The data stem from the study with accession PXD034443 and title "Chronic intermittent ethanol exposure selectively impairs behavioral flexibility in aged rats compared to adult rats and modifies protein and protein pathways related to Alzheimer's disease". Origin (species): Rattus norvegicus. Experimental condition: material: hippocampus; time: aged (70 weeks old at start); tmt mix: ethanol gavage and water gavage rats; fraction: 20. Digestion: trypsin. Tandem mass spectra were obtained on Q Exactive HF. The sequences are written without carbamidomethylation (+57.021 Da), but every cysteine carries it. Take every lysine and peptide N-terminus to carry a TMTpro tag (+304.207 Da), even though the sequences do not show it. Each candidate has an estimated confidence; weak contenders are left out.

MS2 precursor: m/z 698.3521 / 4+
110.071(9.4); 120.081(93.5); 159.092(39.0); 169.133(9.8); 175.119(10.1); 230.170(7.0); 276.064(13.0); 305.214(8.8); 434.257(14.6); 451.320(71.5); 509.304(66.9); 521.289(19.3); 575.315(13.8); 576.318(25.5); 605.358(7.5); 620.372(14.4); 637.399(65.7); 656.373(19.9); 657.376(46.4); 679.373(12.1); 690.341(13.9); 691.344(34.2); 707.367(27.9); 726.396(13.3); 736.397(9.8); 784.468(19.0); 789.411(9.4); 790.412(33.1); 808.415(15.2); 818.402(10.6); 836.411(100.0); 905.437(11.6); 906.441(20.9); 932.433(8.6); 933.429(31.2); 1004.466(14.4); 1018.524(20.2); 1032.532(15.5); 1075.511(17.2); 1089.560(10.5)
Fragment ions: y1+ 451.320; y2+ 637.399; y3+ 784.468; b1+ 434.257; b2+ 521.289; b3+ 707.367; b4+ 836.411; b6+ 1032.532; y2-NH3+ 620.372; b4-H2O+ 818.402; a3+ 679.373; a4+ 808.415; imm F 120.081; imm W 159.092; intact tag 305.214
Hits:
  ESWEPVNNGSGTSEDLFWK: probable
Chemical formula: C113[13C]14H186N26[15N]4O40
Theoretical neutral mass: 2789.3794 Da
Share of listed intensity explained: 52%
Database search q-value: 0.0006
Protein match: Calcium-dependent secretion activator 1 (Cadps, Q62717)
Species: Rattus norvegicus
Observed mass: 2789.379 Da
Residues whose order the peaks leave open: P5-V6, N7-L16
Likely interfering peptide: GFFCDAALDVDGETLR/3 at m/z 697.34, with y1+ 175.119; b2+ 509.304; y5+ 575.315; b3+ 656.373; y6+ 690.341; y7+ 789.411